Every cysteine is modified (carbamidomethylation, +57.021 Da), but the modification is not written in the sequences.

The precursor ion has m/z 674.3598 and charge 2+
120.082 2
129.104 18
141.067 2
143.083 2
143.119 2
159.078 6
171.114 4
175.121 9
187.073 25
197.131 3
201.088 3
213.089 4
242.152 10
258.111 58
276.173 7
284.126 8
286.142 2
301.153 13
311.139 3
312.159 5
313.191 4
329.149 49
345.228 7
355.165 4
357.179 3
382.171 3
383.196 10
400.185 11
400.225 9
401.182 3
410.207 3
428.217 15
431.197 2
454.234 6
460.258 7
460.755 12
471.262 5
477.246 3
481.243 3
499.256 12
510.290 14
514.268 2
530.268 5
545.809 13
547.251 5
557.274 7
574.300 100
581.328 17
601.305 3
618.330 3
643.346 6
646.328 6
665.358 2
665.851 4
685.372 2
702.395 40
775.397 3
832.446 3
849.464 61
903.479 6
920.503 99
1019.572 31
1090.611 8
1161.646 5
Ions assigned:
175.121	y1
477.246	y4
574.300	y5
702.395	y6
849.464	y7
920.503	y8
460.755	y8++
1019.572	y9
510.290	y9++
1090.611	y10
545.809	y10++
1161.646	y11
581.328	y11++
187.073	b2
258.111	b3
329.149	b4
428.217	b5
499.256	b6
646.328	b7
557.274	y5-NH3
685.372	y6-NH3
832.446	y7-NH3
903.479	y8-NH3
311.139	b4-H2O
410.207	b5-H2O
481.243	b6-H2O
159.078	a2
301.153	a4
400.225	a5
471.262	a6
618.330	a7
665.358	precursor-H2O++
665.851	precursor-NH3++
143.083	internal AA
143.119	internal AV-CO
171.114	internal AV
201.088	internal EA
242.152	internal AAV
276.173	internal FK
286.142	internal PTS
313.191	internal AAVA
400.185	internal PTSN
120.082	imm(F)
Call: GEAAVAFKPTSNR
ID confidence: confident
Modified residues: none
Chemical formula: C58H94N18O19
Mass error: +8.0 ppm
Matched intensity: 87%
Backbone bonds with an ion: 9 of 12

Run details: Sample from Homo sapiens. The fragments were produced by HCD.